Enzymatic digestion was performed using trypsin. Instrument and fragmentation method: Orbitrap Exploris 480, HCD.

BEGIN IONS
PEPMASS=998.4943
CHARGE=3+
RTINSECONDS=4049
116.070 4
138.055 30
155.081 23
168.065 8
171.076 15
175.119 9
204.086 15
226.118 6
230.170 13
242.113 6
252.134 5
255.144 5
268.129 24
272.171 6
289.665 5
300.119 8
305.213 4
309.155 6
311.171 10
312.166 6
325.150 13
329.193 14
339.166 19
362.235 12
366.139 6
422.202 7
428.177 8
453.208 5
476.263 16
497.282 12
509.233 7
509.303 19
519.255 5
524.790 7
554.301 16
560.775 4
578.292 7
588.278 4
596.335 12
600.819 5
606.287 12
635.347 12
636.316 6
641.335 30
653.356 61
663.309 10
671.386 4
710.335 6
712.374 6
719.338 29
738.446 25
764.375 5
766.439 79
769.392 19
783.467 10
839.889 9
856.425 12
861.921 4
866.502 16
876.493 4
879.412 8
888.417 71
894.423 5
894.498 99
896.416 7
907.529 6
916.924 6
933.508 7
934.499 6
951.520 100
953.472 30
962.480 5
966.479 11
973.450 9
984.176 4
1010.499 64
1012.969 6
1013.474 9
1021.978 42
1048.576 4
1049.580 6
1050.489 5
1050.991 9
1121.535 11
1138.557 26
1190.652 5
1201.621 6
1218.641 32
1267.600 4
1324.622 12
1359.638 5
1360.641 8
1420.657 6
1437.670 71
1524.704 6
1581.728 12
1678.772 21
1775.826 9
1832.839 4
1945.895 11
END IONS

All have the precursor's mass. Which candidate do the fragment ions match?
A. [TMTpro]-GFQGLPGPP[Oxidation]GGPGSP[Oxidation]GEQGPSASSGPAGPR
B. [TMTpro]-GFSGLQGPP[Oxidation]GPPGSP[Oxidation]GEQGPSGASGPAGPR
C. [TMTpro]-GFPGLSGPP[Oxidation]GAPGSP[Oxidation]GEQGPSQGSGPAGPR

B, namely [TMTpro]-GFSGLQGPP[Oxidation]GPPGSP[Oxidation]GEQGPSGASGPAGPR. b and y ions matched: 8 for A, 37 for B and 11 for C.

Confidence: 0.90
Annotation:
155.081 → int. GP
171.076 → int. P[Oxidation]G
175.119 → y1
226.118 → int. GPA
242.113 → int. PGS
252.134 → int. GPP
255.144 → y2-NH3
268.129 → int. GPP[Oxidation]
272.171 → y2
300.119 → int. P[Oxidation]GE
305.213 → tag ion
309.155 → int. GPPG
312.166 → y3-NH3
325.150 → int. GPP[Oxidation]G
329.193 → y3
339.166 → int. PPGS
362.235 → b1
422.202 → int. P[Oxidation]GPPG
428.177 → int. P[Oxidation]GEQ
497.282 → y5
509.233 → int. P[Oxidation]GPPGS
509.303 → b2
519.255 → int. PP[Oxidation]GPPG
554.301 → y6
560.775 → y13-H2O++
596.335 → b3
635.347 → b4-H2O
641.335 → y7
653.356 → b4
710.335 → y16-H2O++
712.374 → y8
719.338 → y16++
738.446 → a5
766.439 → b5
769.392 → y9
839.889 → y19++
856.425 → y10
866.502 → a6
876.493 → b6-H2O
879.412 → y20-H2O++
888.417 → y20++
894.498 → b6
916.924 → y21++
933.508 → b7-H2O
934.499 → b7-NH3
951.520 → b7
953.472 → y11
973.450 → y22++
1010.499 → y12
1012.969 → y23-H2O++
1013.474 → y23-NH3++
1021.978 → y23++
1048.576 → b8
1049.580 → b8 13C
1050.489 → y24++
1050.991 → y24++ 13C
1121.535 → y13-NH3
1138.557 → y13
1190.652 → a10
1201.621 → b10-NH3
1218.641 → b10
1267.600 → y14
1324.622 → y15
1437.670 → y16
1524.704 → y17
1581.728 → y18
1678.772 → y19
1775.826 → y20
1832.839 → y21
1945.895 → y22